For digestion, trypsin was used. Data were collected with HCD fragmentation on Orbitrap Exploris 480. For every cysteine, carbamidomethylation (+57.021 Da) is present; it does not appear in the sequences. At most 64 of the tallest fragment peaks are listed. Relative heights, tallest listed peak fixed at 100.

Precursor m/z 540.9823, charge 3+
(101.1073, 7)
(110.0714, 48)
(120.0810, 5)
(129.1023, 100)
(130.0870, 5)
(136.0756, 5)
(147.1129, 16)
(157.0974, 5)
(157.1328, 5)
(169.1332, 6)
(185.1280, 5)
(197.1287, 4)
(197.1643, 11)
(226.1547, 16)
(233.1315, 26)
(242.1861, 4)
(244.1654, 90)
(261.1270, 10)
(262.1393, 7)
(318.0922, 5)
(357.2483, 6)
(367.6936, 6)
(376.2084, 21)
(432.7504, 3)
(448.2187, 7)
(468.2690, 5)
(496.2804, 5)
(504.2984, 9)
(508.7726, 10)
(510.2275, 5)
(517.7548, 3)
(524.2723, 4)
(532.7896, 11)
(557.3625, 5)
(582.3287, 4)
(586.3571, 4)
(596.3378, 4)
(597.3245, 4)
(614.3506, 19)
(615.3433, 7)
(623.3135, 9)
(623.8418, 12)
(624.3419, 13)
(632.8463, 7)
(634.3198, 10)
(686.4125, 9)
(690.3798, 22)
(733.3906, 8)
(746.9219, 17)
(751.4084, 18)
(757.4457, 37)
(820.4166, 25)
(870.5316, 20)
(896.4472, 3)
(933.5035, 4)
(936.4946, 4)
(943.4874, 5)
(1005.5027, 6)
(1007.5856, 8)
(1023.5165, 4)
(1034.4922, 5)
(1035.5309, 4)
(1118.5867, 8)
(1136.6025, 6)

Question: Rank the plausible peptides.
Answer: KIGDSIHIAEVTLPK - very high, 99%

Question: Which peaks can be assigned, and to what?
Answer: y1-H2O = 129.10, y2 = 244.17, imm. H = 110.07, y7 = 757.45, y13++ = 690.38, b7++ = 376.21, y8 = 870.53, b6 = 614.35, b7 = 751.41, y14++ = 746.92, y2-H2O = 226.15, y1 = 147.11, b12-H2O++ isotope = 624.34, b12-H2O++ = 623.84, b10++ = 532.79, y6 = 686.41, y9++ = 504.30, y9 = 1007.59, a1 = 101.11, b12++ = 632.85, b7-NH3++ = 367.69, y3 = 357.25, b9++ = 468.27, int(IA) = 185.13, y5 = 557.36, y1-NH3 = 130.09, int(IA-CO) = 157.13, b11++ = 582.33, b6-H2O = 596.34, b10-NH3++ = 524.27, b2 = 242.19, b6-NH3 = 597.32, a6 = 586.36, b8++ = 432.75
Likely interfering peptide: M(+15.99)LSVSVWDK, 2+, precursor 540.77. Ions: b2 = 261.13, y2 = 262.14, y3 = 448.22, y5 = 634.32, y6 = 733.39, y7 = 820.42, y8 = 933.50